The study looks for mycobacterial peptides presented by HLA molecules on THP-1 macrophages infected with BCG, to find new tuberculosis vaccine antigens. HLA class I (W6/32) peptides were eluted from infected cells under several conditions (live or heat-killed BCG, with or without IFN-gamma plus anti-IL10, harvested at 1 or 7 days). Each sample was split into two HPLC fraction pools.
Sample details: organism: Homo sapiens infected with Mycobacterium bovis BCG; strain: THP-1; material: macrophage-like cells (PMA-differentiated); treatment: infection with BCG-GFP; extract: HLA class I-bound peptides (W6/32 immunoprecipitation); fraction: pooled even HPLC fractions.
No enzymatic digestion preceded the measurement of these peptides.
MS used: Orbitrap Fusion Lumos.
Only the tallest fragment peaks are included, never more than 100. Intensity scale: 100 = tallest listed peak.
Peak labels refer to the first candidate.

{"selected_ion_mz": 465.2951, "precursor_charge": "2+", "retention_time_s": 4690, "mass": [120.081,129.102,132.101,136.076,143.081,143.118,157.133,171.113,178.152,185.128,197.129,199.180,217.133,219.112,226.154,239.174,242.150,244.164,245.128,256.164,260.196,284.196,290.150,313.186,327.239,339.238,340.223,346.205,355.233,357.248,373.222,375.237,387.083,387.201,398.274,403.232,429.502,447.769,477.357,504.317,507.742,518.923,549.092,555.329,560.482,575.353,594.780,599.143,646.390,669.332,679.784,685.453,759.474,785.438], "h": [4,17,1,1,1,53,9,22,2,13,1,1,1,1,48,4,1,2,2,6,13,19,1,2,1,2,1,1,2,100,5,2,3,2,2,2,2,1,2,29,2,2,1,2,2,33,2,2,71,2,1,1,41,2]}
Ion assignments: 132.101 = y(1) +L; 260.196 = y(2) +K; 357.248 = y(3) +P; 504.317 = y(4) +F; 575.353 = y(5) +A; 646.390 = y(6) +A; 759.474 = y(7) +L; 171.113 = b(2) +GL; 284.196 = b(3) +L; 355.233 = b(4) +A; 339.238 = y(3)-H2O; 340.223 = y(3)-NH3; 555.329 = b(6)-H2O; 143.118 = a(2); 327.239 = a(4); 143.081 = int AA; 157.133 = int LA-CO; 185.128 = int LA; 217.133 = int FP-CO; 219.112 = int AF; 226.154 = int PK; 245.128 = int FP; 256.164 = int LAA; 290.150 = int AAF; 373.222 = int FPK; 387.201 = int AAFP; 403.232 = int LAAF; 120.081 = imm F
Candidates:
#1 GLLAAFPKL: confident
Modifications: none
Elemental formula: C46H76N10O10
Calculated monoisotopic mass: 928.5746 Da
Error: +1.1 ppm
Share of listed intensity explained: 89%
Cleavages seen: 7 of 8
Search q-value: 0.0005
Observed mass: 928.576 Da